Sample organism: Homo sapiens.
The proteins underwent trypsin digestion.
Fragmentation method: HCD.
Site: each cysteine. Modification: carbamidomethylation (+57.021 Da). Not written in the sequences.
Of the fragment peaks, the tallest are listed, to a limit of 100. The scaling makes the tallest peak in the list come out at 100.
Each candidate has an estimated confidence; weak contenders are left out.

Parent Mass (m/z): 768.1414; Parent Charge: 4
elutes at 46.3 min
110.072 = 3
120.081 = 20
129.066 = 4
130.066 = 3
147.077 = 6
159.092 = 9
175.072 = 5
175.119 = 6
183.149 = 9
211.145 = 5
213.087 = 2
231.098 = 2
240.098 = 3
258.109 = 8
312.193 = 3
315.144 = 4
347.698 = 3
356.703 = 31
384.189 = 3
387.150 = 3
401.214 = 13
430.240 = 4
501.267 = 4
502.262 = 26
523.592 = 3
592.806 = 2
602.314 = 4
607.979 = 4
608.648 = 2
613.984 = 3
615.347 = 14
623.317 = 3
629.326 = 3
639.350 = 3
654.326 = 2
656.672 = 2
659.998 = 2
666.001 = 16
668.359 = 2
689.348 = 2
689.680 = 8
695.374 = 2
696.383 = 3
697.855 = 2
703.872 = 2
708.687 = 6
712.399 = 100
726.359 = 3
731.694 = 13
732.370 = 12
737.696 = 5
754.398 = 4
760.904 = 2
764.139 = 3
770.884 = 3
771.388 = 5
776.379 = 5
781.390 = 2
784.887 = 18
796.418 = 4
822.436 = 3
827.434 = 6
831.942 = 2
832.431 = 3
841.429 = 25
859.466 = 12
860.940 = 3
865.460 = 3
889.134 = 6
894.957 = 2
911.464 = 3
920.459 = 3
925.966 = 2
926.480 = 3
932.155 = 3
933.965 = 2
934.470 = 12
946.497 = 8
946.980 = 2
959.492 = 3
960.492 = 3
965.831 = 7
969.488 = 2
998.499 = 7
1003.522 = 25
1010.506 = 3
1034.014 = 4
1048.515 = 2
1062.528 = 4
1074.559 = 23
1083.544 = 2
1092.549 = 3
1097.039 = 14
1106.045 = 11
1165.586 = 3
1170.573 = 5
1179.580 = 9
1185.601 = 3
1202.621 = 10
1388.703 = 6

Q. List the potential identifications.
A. SSTEAEGSKERGLVHIWQAGSFPITPER [very strong, 99%]

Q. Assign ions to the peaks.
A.
712.399  y6
356.703  y6^2
502.262  y4
1003.522  y9
841.429  b16^2
1074.559  y10
120.081  F immonium
784.887  b15^2
666.001  b18^3
1097.039  b21-18^2
615.347  y5
401.214  y3
934.470  b17^2
859.466  y7
1106.045  b21^2
1202.621  y11
159.092  W immonium
1179.580  b22^2
183.149  internal PI-28
689.680  b19^3
946.497  y8
258.109  b3-18
998.499  b18^2
175.119  y1
708.687  b20^3
1388.703  y12
147.077  a2
889.134  y24^3
776.379  b15-17^2
1170.573  b22-18^2
175.072  b2
211.145  internal PI
737.696  b21^3
1034.014  b19^2
1062.528  b20^2
430.240  y7^2
129.066  internal AG
315.144  internal WQ
932.155  y25^3
623.317  b17^3
523.592  b15^3
347.698  y6-18^2
384.189  y3-17
110.072  H immonium
312.193  internal PIT
832.431  b16-18^2
822.436  y22^3
860.940  y15-17^2
865.460  y23^3
387.150  b4-18
1185.601  y11-17
213.087  internal TE-18
695.374  y6-17
231.098  internal TE
592.806  y11-18^2

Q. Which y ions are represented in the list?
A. y1, y3, y4, y5, y6, y7, y8, y9, y10, y11, y12, y22, y23, y24 and y25.

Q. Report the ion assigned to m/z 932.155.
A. Identity of m/z 932.155: y25^3 - the last 25 residues (EAEGSKERGLVHIWQAGSFPITPER), charge 3+.

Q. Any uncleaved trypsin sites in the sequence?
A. n = 2; after K9 and R11.

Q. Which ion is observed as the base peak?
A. The ion observed at m/z 712.399 is y6. It represents the last 6 residues (PITPER), charge 1+.